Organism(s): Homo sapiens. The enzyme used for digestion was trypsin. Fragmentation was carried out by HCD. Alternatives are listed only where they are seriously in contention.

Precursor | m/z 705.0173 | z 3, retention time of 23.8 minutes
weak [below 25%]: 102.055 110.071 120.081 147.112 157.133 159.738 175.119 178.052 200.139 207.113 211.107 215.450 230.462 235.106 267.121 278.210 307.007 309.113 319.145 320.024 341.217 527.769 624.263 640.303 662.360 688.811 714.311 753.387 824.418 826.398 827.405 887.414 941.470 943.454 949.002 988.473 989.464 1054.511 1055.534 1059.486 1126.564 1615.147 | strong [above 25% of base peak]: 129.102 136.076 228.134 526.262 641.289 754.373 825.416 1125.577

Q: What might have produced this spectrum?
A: LNIARNEQDAYAIN[+0.9840]SYTR
How sure: firm, 99%

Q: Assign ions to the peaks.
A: 102.055 is Imm-E, 136.076 is Imm-Y, 175.119 is y1, 200.139 is a2, 207.113 is AY-CO internal, 211.107 is b2-NH3, 228.134 is b2, 235.106 is AY internal, 341.217 is b3, 526.262 is y4, 527.769 is b9 2+, 624.263 is y5-NH3, 641.289 is y5, 754.373 is y6, 825.416 is y7, 943.454 is y16 2+, 988.473 is y8